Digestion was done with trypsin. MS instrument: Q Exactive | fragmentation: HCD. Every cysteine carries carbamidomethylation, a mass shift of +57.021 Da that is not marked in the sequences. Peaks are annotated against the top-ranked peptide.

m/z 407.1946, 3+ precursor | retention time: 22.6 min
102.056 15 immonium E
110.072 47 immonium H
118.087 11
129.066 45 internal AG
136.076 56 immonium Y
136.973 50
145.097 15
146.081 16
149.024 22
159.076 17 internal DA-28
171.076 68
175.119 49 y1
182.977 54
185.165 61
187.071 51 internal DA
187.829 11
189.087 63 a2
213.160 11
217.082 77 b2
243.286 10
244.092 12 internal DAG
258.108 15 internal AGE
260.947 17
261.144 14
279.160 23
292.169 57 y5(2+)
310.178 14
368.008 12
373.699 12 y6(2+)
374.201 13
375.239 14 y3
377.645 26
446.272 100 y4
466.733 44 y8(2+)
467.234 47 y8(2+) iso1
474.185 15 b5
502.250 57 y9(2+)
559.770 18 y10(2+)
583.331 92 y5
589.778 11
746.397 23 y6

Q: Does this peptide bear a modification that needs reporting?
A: No, there is none to report.

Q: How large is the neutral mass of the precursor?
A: From (m/z − 1.00728) × 3 we get 1218.562 Da.

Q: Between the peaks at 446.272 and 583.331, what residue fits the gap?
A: The gap is 137.059, which matches histidine (H), residue mass 137.059.

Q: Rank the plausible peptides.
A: TDAGEYHATVR, 99%

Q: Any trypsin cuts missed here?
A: No missed cleavages.

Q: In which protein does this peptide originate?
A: Lymphocyte activation gene 3 protein (Lag3, Q61790), residues 138 to 148.

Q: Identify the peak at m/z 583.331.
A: The ion at m/z 583.331 is y5, corresponding to the last 5 residues (HATVR), charge 1+.